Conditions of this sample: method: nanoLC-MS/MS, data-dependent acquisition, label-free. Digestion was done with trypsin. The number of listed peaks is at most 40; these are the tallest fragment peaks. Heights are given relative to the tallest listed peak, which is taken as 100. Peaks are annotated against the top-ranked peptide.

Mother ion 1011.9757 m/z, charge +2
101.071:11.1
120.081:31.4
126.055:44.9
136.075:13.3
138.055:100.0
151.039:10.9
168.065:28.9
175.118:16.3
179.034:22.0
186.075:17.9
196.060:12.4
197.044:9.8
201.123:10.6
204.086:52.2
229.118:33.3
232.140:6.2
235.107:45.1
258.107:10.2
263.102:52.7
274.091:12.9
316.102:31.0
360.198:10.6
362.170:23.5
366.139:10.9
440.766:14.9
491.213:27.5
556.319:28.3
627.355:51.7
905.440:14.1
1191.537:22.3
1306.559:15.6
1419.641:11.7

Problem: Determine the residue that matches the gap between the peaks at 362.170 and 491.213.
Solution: Observed difference: 129.043. Matching residue: glutamate (E). Residue mass: 129.043.

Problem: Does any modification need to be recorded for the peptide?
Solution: No modifications to list.

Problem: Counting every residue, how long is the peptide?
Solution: 18 residues.

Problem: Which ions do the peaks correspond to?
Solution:
immonium Q	101.071
immonium F	120.081
immonium Y	136.075
y1	175.118
int VE-CO	201.123
int VE	229.118
y2	232.140
a2	235.107
b2	263.102
y3	360.198
b3	362.170
b4	491.213
y5	556.319
y6	627.355
y8	905.440
y11	1191.537
y12	1306.559
y13	1419.641

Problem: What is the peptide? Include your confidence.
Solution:
  DFVEILDGNDYDAPVQGR: 99%

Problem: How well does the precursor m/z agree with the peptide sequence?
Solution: The m/z should be 1011.9738 in theory, so the error is +1.9 ppm.

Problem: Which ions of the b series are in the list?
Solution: b2, b3 and b4.

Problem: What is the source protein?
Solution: Cubilin (Cubn, O70244), residues 1678 to 1695.

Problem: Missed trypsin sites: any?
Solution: None.